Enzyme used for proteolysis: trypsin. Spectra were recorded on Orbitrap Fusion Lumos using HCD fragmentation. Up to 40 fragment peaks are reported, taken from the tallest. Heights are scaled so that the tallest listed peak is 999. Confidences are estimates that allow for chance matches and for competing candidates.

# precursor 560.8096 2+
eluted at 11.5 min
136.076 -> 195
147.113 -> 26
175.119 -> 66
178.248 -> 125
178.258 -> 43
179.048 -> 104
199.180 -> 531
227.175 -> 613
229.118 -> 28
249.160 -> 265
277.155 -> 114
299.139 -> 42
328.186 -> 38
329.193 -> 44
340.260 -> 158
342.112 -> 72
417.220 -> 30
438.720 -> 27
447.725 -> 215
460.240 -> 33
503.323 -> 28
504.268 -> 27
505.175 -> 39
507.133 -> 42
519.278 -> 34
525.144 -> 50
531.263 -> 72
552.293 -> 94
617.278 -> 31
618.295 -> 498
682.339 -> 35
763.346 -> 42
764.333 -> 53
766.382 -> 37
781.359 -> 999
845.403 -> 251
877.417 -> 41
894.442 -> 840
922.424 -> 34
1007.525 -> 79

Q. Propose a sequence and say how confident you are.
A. LLIYSNNQR (confidence 99%)

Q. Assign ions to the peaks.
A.
- imm Y, 136.076
- y1, 175.119
- a2, 199.180
- b2, 227.175
- int. IY-CO, 249.160
- int. IY, 277.155
- b3, 340.260
- y3, 417.220
- y7-H2O^2, 438.720
- y7^2, 447.725
- b4, 503.323
- y8^2, 504.268
- y4, 531.263
- precursor-NH3^2, 552.293
- y5, 618.295
- y6-H2O, 763.346
- y6-NH3, 764.333
- y6, 781.359
- y7-NH3, 877.417
- y7, 894.442
- y8, 1007.525

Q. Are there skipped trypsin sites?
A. The peptide contains none.

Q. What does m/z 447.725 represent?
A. The identity of the m/z 447.725 peak is y7^2: the last 7 residues (IYSNNQR), charge 2+.

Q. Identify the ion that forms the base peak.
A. The ion y6 gives the peak at m/z 781.359; it corresponds to the last 6 residues (YSNNQR), charge 1+.